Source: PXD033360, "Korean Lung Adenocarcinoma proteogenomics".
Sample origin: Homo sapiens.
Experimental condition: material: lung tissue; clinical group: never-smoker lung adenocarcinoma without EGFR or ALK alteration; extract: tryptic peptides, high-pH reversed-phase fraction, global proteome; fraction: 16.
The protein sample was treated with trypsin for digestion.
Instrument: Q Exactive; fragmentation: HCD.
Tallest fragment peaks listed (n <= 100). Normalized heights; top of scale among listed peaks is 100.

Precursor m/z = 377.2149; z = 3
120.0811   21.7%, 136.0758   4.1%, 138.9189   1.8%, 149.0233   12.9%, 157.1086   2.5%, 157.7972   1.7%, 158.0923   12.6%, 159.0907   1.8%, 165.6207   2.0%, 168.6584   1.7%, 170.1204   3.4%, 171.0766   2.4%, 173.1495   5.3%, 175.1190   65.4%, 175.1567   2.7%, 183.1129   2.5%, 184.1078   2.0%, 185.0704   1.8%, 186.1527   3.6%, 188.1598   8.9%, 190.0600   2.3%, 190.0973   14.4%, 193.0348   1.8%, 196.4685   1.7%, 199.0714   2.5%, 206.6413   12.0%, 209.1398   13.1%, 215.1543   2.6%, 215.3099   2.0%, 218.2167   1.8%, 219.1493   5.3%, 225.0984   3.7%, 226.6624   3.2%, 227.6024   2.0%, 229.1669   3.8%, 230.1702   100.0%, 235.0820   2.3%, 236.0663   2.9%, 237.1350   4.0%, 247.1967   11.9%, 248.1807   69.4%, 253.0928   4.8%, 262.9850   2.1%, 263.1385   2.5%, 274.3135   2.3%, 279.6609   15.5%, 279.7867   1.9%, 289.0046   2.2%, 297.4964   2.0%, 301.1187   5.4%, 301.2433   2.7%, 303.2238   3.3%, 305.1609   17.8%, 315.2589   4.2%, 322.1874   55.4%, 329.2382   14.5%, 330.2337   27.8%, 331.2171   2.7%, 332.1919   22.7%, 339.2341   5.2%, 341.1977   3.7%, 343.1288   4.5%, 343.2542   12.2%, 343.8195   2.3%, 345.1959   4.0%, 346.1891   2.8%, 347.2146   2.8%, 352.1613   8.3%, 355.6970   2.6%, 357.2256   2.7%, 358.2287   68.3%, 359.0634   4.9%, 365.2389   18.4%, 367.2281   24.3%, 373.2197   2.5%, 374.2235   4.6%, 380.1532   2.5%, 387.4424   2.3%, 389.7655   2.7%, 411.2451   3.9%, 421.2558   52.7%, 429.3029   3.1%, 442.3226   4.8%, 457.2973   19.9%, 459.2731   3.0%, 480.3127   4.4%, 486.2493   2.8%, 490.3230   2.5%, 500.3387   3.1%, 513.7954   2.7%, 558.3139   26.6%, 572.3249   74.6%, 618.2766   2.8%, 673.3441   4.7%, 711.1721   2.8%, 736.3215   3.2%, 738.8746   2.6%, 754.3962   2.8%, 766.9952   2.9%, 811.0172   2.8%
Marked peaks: imm. F at 120.0811; y1-18 at 157.1086; y1-17 at 158.0923; y1 at 175.1190; internal HV-28 at 209.1398; internal DH-28 at 225.0984; whole tag at 230.1702; internal HV at 237.1350; internal DH at 253.0928; y4^2 at 279.6609; y2-17 at 305.1609; y2 at 322.1874; a1 at 330.2337; b4-18^2 at 346.1891; internal VDH at 352.1613; b1 at 358.2287; y3 at 421.2558; a2 at 429.3029; b2 at 457.2973; y4 at 558.3139; b3 at 572.3249; y5 at 673.3441; y6-18 at 754.3962
Best hit: [TMT6plex]-QVDHVFR - very high
Mods: a TMT 6/10/11-plex tag on the N-terminus
Calculated monoisotopic mass: 1128.6243 Da
Mass error: -1.2 ppm
Intensity explained: 59%
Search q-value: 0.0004
Protein match: RAD50-interacting protein 1 (RINT1, Q6NUQ1)
Location: 610-616
Observed mass: 1128.623 Da